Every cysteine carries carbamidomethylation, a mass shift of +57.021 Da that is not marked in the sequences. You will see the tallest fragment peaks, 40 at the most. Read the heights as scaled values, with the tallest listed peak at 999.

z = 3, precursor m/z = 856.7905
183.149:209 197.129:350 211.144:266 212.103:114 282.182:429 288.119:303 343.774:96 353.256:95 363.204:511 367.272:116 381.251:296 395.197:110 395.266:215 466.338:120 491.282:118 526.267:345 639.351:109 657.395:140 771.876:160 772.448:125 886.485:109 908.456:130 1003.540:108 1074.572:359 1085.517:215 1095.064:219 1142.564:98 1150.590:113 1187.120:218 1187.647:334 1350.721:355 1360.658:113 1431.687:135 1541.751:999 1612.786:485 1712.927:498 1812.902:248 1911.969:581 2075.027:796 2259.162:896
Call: VPIALYVSLAPMYLENPLQGVMK, carrying a sodium ion in place of a proton (+21.982 Da) at an undetermined site
Reliability: 0.90
Runners-up: -
Neutral mass: 2567.350 Da
Peak labels: 772.45 y7 | 886.49 y8 | 1150.59 y10 | 1541.75 y13 | 1612.79 y14 | 1812.90 y16 | 1911.97 y17 | 2075.03 y18 | 2259.16 y20 | 197.13 b2 | 381.25 b4 | 657.40 b6 | 353.26 a4 | 183.15 internal-PI-CO | 211.14 internal-PI | 212.10 internal-NP | 282.18 internal-PIA | 395.27 internal-PIAL

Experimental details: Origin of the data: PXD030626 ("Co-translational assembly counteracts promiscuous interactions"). Organism of origin: Saccharomyces cerevisiae. The sample: material: affinity pull-down eluate. Digestion of the proteins employed trypsin. Instrument: Orbitrap Fusion Lumos. Processing: isotope clusters collapsed and converted to charge 1; other peaks left as measured.